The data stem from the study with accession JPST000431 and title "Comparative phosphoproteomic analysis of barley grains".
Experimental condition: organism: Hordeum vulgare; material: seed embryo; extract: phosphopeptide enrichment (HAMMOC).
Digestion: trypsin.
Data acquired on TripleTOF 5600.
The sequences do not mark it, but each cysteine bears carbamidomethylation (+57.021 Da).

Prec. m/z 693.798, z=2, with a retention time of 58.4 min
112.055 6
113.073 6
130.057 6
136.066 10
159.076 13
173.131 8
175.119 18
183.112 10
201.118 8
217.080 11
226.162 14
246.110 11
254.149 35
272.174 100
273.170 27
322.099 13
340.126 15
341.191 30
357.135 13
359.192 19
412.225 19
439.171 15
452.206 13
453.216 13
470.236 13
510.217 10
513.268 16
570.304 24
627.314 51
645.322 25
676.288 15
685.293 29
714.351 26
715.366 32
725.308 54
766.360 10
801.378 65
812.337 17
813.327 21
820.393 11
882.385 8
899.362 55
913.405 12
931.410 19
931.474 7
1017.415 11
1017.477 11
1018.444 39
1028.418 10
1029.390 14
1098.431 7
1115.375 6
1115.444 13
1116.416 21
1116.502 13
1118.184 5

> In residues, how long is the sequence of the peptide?
14 residues in total.

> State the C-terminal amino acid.
R (arginine).

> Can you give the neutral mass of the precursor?
1385.581 Da, which is the difference m/z − 1.00728 multiplied by 2.

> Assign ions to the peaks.
  175.119 y1
  272.174 y2
  439.171 y3
  510.217 y4
  725.308 y7
  812.337 y8
  899.362 y9
  1028.418 y10
  159.076 b2
  359.192 b4
  1115.444 b12
  341.191 y3-H3PO4
  412.225 y4-H3PO4
  513.268 y5-H3PO4
  570.304 y6-H3PO4
  627.314 y7-H3PO4
  714.351 y8-H3PO4
  801.378 y9-H3PO4
  1017.477 y11-H3PO4
  1098.431 y11-NH3
  254.149 b3-H2O
  470.236 b5-H2O
  685.293 precursor-NH3²⁺

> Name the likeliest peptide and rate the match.
GTLSESSGGTAS[+79.9663]PR
Conf.: 0.99

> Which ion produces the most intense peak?
The peak at m/z 272.174 is assigned to y2, which represents the last 2 residues (PR), charge 1+.

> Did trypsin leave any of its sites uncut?
Missed cleavages: none.

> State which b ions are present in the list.
b2, b4 and b12.

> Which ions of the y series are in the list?
y1, y2, y3, y4, y7, y8, y9 and y10.